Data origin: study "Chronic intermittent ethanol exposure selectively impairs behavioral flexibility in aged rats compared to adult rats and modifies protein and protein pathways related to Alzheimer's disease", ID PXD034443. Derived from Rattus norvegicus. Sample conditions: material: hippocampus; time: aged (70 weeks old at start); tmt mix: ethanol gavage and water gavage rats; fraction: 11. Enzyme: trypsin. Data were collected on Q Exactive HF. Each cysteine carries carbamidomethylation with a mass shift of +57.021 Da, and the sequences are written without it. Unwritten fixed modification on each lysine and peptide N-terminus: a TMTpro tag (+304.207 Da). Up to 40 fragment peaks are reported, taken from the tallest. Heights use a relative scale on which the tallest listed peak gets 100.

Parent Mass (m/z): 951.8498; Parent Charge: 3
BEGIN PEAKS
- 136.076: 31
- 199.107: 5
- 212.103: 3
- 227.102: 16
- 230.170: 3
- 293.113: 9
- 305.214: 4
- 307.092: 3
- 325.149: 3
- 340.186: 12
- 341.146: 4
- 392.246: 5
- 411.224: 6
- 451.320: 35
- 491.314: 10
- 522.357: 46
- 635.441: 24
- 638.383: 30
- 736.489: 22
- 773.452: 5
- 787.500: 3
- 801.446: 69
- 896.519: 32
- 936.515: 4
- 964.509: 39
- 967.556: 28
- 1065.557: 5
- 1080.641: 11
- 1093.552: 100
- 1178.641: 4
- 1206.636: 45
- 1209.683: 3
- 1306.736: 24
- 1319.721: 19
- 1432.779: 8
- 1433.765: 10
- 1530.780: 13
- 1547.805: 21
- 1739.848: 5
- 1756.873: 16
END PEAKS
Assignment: SVFYYEILNNPELACTLAK (confidence 0.99)
Order taken from the database: none
Explained peaks: 451.320 -> y1; 522.357 -> y2; 635.441 -> y3; 736.489 -> y4; 896.519 -> y5; 967.556 -> y6; 1080.641 -> y7; 1209.683 -> y8; 1306.736 -> y9; 392.246 -> b1; 491.314 -> b2; 638.383 -> b3; 801.446 -> b4; 964.509 -> b5; 1093.552 -> b6; 1206.636 -> b7; 1319.721 -> b8; 1433.765 -> b9; 1547.805 -> b10; 936.515 -> y14-H2O++; 1530.780 -> b10-NH3; 1756.873 -> b12-NH3; 773.452 -> a4; 1065.557 -> a6; 1178.641 -> a7; 199.107 -> int. PE-CO; 212.103 -> int. NP; 227.102 -> int. PE; 293.113 -> int. YE; 340.186 -> int. PEL; 341.146 -> int. NPE; 411.224 -> int. PELA; 136.076 -> immonium Y; 305.214 -> intact tag